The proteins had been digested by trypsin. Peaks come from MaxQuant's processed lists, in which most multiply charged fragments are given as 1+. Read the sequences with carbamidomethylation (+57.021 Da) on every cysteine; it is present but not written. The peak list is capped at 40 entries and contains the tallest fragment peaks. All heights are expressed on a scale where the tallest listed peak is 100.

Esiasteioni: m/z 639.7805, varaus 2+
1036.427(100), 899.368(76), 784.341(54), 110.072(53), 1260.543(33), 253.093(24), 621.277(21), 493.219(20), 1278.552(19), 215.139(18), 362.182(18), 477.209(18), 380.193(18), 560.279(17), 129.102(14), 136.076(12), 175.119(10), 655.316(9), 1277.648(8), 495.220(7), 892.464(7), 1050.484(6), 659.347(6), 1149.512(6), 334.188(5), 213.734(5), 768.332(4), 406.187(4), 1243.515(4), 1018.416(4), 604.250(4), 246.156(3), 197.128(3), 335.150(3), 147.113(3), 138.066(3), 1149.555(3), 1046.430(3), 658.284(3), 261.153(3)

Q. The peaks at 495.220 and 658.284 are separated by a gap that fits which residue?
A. The interval measures 163.064 and matches tyrosine (Y), residue mass 163.063.

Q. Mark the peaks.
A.
- 175.119: y1 +R
- 335.150: y2 +C
- 406.187: y3 +A
- 493.219: y4 +S
- 621.277: y5 +Q
- 784.341: y6 +Y
- 899.368: y7 +D
- 1036.427: y8 +H
- 1149.512: y9 +I
- 380.193: b3 +EIH
- 495.220: b4 +D
- 658.284: b5 +Y
- 604.250: y5-NH3
- 1018.416: y8-H2O
- 362.182: b3-H2O
- 477.209: b4-H2O
- 768.332: b6-H2O
- 215.139: a2
- 1278.552: precursor
- 253.093: internal-HD
- 110.072: H immonium
- 136.076: Y immonium

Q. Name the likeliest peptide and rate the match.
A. EIHDYQSACR [99%]